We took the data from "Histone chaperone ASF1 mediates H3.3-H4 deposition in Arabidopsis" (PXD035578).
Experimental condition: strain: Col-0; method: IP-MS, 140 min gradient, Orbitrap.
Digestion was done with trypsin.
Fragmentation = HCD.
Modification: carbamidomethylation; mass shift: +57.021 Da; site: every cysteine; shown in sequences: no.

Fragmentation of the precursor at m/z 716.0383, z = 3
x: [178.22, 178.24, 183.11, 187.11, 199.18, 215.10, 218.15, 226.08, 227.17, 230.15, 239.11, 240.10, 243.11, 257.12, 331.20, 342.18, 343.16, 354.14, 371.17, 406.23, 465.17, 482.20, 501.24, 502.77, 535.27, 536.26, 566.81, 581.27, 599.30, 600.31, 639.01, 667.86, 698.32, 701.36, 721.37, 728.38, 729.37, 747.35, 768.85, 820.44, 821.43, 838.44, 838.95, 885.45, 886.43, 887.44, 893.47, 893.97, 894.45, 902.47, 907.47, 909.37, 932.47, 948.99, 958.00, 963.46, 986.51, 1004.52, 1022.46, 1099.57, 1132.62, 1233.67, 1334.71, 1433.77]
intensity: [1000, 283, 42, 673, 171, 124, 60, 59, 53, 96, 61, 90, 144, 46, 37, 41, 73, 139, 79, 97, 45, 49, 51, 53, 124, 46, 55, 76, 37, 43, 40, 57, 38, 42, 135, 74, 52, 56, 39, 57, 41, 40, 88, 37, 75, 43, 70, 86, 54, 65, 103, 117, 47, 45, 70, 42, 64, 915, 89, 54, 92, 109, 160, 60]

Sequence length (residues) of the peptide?
Residue count: 20.

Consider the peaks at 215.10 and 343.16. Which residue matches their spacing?
A residue mass of 128.06, that of glutamine (Q), matches the observed gap of 128.06.

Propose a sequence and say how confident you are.
DVQQNQVTTKPSVSVESTAK
P(correct): 99%

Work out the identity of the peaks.
m/z 187.11: a(2)
m/z 215.10: b(2)
m/z 218.15: y(2)
m/z 230.15: internal TK
m/z 243.11: internal QN
m/z 257.12: internal QQ
m/z 331.20: internal TTK
m/z 342.18: internal NQV
m/z 343.16: b(3)
m/z 371.17: internal QQN
m/z 406.23: y(4)
m/z 502.77: y(10)++
m/z 535.27: y(5)
m/z 566.81: y(11)++
m/z 599.30: internal PSVSVE
m/z 667.86: y(13)++
m/z 721.37: y(7)
m/z 820.44: y(8)
m/z 838.44: y(16)++
m/z 893.47: y(17)-H2O++
m/z 893.97: y(17)-NH3++
m/z 902.47: y(17)++
m/z 907.47: y(9)
m/z 958.00: y(18)-NH3++
m/z 986.51: y(10)-H2O
m/z 1004.52: y(10)
m/z 1132.62: y(11)
m/z 1233.67: y(12)
m/z 1334.71: y(13)
m/z 1433.77: y(14)

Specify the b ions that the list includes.
b2 and b3.

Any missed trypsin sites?
No site was missed.

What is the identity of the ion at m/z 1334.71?
The peak at m/z 1334.71 is assigned to y(13), which represents the last 13 residues (TTKPSVSVESTAK), charge 1+.